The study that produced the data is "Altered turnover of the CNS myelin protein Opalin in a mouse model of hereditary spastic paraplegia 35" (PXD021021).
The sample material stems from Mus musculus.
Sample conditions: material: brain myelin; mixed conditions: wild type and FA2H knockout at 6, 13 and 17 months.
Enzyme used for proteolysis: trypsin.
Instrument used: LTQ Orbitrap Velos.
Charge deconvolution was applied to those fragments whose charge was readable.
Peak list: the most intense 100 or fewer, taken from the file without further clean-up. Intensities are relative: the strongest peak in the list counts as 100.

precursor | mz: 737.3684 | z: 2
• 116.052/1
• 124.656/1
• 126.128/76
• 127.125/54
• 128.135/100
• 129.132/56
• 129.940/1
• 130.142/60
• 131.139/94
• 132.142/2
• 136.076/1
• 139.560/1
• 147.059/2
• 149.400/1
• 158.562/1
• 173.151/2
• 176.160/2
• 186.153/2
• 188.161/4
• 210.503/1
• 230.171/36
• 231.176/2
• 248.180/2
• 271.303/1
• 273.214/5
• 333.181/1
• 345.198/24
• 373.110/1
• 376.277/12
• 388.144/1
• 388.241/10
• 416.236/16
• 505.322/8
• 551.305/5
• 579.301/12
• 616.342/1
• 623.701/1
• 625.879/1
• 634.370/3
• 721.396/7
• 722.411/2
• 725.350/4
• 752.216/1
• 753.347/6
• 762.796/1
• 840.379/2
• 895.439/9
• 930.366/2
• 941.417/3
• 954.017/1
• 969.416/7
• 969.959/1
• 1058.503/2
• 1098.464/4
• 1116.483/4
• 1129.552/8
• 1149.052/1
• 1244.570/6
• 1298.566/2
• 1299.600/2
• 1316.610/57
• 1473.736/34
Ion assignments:
- 376.277: y1 +K(+229.16)
- 505.322: y2 +E
- 634.370: y3 +E
- 721.396: y4 +S
- 895.439: y5 +C(+71.04)
- 1058.503: y6 +Y
- 1129.552: y7 +A
- 345.198: b1 +(+229.16)-D
- 416.236: b2 +A
- 579.301: b3 +Y
- 753.347: b4 +C(+71.04)
- 840.379: b5 +S
- 969.416: b6 +E
- 1098.464: b7 +E
- 388.241: a2
- 551.305: a3
- 725.350: a4
- 1473.736: precursor
- 136.076: Imm-Y
- 230.171: tag ion
- 126.128: tag reporter
- 127.125: tag reporter
- 128.135: tag reporter
- 129.132: tag reporter
- 130.142: tag reporter
- 131.139: tag reporter
- 132.142: tag reporter isotope
- 231.176: tag ion isotope
Proposed peptide: (+229.16)-DAYC(+71.04)SEEK(+229.16)
Estimated confidence: firm, 99%
Monoisotopic mass: 1472.7223 Da
Mass error: -0.0 ppm
Intensity explained: 84%
Cleavages seen: 7 of 7
From protein: Microtubule-associated protein 1B (Map1b, P14873)
Measured neutral mass: 1472.722 Da